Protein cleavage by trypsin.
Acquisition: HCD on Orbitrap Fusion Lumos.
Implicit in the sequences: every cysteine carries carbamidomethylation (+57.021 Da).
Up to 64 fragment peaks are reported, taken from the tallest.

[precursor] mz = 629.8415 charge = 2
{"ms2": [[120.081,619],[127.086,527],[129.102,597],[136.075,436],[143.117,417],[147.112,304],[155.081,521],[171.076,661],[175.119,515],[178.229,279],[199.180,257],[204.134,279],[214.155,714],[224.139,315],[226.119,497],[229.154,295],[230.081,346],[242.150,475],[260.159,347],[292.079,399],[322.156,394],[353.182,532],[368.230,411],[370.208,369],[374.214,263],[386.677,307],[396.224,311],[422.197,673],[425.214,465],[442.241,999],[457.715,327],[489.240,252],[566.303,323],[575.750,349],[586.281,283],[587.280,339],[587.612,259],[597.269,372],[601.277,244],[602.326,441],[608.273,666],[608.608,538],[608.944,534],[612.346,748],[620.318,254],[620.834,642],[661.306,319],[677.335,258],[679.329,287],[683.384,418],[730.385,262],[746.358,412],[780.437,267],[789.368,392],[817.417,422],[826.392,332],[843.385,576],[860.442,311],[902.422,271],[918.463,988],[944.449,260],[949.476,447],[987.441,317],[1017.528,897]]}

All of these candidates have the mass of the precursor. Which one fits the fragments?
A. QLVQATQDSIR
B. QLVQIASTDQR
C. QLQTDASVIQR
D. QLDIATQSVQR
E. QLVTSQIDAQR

Best fit: E

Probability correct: 0.99
Explained peaks: 175.12: y1, 374.21: y3, 489.24: y4, 602.33: y5, 730.39: y6, 817.42: y7, 918.46: y8, 1017.53: y9, 242.15: b2, 224.14: b2-H2O, 214.16: a2, 620.83: parent-H2O^2